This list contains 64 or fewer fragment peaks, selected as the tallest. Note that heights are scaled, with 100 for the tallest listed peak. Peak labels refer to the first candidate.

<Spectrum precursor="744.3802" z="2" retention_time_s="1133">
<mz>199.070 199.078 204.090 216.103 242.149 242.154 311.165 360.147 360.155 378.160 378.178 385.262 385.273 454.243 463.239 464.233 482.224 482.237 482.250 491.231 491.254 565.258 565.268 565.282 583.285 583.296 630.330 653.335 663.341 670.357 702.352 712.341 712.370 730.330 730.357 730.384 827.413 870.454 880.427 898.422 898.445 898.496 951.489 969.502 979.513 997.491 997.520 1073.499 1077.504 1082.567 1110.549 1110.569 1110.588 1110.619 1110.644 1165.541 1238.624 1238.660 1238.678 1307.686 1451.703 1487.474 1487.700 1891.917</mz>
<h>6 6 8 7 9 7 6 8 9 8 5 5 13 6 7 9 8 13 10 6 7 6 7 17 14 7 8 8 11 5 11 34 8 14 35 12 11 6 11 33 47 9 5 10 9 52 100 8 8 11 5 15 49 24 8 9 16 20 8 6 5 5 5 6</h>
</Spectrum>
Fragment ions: y4 at 378.16, y5 at 491.25, b5 at 482.24, b6 at 583.29, b7 at 730.36, b8 at 827.41, b9 at 898.45, b10 at 997.52, b11 at 1110.59, b12 at 1238.66, b13^2 at 663.34, y4-H2O at 360.16, b5-H2O at 464.23, b6-H2O at 565.27, b7-H2O at 712.34, b9-H2O at 880.43, b10-H2O at 979.51, b13-H2O at 1307.69, a5 at 454.24, a9 at 870.45, int. LQ at 242.15
Call: TSGVHTFPAVLQSSG, probability 0.99
Modified residues: none; Error: +2.8 ppm; Share of listed intensity explained: 49%; Bond coverage: 9 of 14; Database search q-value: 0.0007; Neutral mass: 1486.746 Da

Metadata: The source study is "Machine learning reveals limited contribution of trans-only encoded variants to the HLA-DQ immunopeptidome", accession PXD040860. Sample origin: Homo sapiens. Conditions of this sample: run type: fraction series; strain: IHW09084; material: HLA-homozygous B lymphoblastoid cells; medium: RPMI with 15% fetal bovine serum and sodium pyruvate; extract: HLA-DQ-bound peptides (SPVL3 antibody affinity eluate); fraction: RP-HPLC fraction 21. No protease was added before measurement. Instrument = TripleTOF 5600.